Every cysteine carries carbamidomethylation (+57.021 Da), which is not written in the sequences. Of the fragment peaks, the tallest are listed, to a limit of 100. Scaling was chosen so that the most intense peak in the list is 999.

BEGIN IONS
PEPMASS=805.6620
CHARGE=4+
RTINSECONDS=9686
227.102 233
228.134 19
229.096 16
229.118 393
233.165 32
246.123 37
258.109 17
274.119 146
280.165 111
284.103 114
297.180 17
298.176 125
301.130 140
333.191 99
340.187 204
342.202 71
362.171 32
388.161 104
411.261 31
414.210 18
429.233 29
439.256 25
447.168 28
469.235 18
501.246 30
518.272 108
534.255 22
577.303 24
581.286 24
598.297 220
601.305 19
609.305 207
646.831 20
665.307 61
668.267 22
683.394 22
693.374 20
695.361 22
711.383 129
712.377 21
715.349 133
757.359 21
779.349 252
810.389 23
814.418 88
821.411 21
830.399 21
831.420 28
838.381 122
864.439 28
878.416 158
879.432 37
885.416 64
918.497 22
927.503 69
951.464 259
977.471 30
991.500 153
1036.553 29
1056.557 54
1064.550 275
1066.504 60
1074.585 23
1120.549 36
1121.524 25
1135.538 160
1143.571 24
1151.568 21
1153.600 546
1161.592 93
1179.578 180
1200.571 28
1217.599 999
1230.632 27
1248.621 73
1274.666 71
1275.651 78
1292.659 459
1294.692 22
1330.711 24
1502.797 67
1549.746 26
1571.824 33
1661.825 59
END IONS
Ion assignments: y2 +WK 333.191; y4 +GQ 518.272; y5 +M(+15.99) 665.307; y6 +N 779.349; y7 +V 878.416; y8 +L 991.500; y9 +E 1120.549; y10 +P 1217.599; y10(2+) 609.305; b2 +DI 229.118; b3 +L 342.202; b4 +S 429.233; b10 1066.504; b11 +I 1179.578; b12 +L 1292.659; b12(2+) 646.831; b13(2+) +P 695.361; b14 +L 1502.797; y4-17 501.246; y5-64 601.305; y6-64 715.349; y7-64 814.418; y8-64 927.503; y10-64 1153.600; y10-17 1200.571; y10-64(2+) 577.303; b11-18(2+) 581.286; b15-18 1571.824; PE internal 227.102; NI internal 228.134; SW-28 internal 246.123; SW internal 274.119; PLS-18 internal 280.165; PLS internal 298.176; WN internal 301.130; IPE internal 340.187; SWN internal 388.161; LPLS internal 411.261; WNI internal 414.210; PELV internal 439.256; NM(+15.99)GQ internal 447.168; PLSWN internal 598.297; PLSWNI internal 711.383
Proposed peptides:
1. DILSSNNQHGILPLSWNIPELVNM(+15.99)GQWK [confident]
Formula: C144H223N39O43S; Matched intensity: 74%; Bond coverage: 16 of 27; Residues whose order the peaks leave open: D1-I2, S5-G10, S15-I18, G25-Q26, W27-K28

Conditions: The protease here was trypsin. Which instrument? Q Exactive Plus.